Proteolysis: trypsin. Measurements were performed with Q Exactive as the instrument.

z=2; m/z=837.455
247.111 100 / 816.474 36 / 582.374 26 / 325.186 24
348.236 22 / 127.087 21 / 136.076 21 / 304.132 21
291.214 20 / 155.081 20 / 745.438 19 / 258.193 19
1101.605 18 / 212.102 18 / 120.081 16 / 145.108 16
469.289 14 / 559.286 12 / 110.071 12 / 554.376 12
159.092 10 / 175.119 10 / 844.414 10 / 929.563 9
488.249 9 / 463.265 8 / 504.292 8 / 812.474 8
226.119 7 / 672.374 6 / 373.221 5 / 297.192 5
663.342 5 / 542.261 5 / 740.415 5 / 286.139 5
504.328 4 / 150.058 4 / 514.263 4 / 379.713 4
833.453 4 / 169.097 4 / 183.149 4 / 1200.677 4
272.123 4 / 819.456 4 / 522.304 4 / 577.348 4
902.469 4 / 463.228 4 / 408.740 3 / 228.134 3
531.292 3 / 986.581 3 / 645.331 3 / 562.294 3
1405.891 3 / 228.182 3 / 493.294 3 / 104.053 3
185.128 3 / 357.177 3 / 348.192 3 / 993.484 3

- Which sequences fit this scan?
  * (itraq4)-IPNIYAIGDVVAGPM - 99%

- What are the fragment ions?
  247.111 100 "y2" / 816.474 36 "b6" / 582.374 26 "b4" / 325.186 24 "PNI internal"
348.236 22 "n/a" / 127.087 21 "GP-28 internal" / 136.076 21 "imm Y" / 304.132 21 "y3"
291.214 20 "n/a" / 155.081 20 "GP internal" / 745.438 19 "b5" / 258.193 19 "b1"
1101.605 18 "b9" / 212.102 18 "PN internal" / 120.081 16 "n/a" / 145.108 16 "tag ion"
469.289 14 "b3" / 559.286 12 "PNIYA internal" / 110.071 12 "n/a" / 554.376 12 "a4"
159.092 10 "n/a" / 175.119 10 "n/a" / 844.414 10 "n/a" / 929.563 9 "b7"
488.249 9 "PNIY internal" / 463.265 8 "n/a" / 504.292 8 "n/a" / 812.474 8 "n/a"
226.119 7 "AGP internal" / 672.374 6 "PNIYAI internal" / 373.221 5 "n/a" / 297.192 5 "n/a"
663.342 5 "n/a" / 542.261 5 "n/a" / 740.415 5 "n/a" / 286.139 5 "IGD internal"
504.328 4 "n/a" / 150.058 4 "y1" / 514.263 4 "n/a" / 379.713 4 "n/a"
833.453 4 "n/a" / 169.097 4 "n/a" / 183.149 4 "n/a" / 1200.677 4 "b10"
272.123 4 "GDV internal" / 819.456 4 "n/a" / 522.304 4 "n/a" / 577.348 4 "n/a"
902.469 4 "n/a" / 463.228 4 "n/a" / 408.740 3 "n/a" / 228.134 3 "NI internal"
531.292 3 "n/a" / 986.581 3 "b8" / 645.331 3 "n/a" / 562.294 3 "n/a"
1405.891 3 "n/a" / 228.182 3 "n/a" / 493.294 3 "n/a" / 104.053 3 "imm M"
185.128 3 "AI internal" / 357.177 3 "AIGD internal" / 348.192 3 "IYA internal" / 993.484 3 "n/a"

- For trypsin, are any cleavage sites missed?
  No site was missed.

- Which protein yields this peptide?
  Dihydrolipoyl dehydrogenase, mitochondrial (Dld, O08749), residues 347 to 361.

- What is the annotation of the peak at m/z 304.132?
  That peak, m/z 304.132, is y3: the last 3 residues (GPM), charge 1+.

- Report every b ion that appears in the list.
  b1, b3, b4, b5, b6, b7, b8, b9 and b10.